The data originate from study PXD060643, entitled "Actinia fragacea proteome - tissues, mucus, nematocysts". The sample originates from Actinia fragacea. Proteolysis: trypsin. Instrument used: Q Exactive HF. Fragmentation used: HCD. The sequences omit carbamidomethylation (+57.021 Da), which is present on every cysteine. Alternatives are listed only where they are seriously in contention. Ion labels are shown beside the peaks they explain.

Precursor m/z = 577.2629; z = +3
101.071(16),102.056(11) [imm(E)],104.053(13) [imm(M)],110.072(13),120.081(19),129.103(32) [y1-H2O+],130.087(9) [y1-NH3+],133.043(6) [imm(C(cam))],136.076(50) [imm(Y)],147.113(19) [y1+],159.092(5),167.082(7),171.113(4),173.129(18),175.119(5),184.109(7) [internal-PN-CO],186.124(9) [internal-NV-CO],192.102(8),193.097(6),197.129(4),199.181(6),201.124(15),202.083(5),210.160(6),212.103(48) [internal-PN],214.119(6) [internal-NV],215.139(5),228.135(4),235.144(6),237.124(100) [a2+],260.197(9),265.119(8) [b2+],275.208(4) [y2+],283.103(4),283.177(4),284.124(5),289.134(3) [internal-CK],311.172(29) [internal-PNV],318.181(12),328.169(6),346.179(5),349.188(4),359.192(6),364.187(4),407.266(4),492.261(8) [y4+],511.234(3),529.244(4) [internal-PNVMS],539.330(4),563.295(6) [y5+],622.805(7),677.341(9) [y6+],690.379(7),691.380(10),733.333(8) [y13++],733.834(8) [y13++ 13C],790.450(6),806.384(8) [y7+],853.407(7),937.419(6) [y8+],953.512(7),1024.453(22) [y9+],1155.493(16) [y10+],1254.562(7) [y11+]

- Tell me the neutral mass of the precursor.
  Evaluating 3 × (m/z − 1.00728) gives 1728.767 Da.

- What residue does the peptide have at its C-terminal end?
  It is lysine (K).

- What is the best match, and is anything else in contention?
    TYPNVMSMENAGCKK [very strong]

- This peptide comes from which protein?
  Neurogenic locus notch homolog protein 1-like isoform X1 (LOC116305499, A0A6P8IW82, Actinia tenebrosa), residues 1736 to 1750.

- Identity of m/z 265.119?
  That's b2+ at m/z 265.119, in other words the first 2 residues (TY), charge 1+.

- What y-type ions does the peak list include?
  y1, y2, y4, y5, y6, y7, y8, y9, y10, y11 and y13.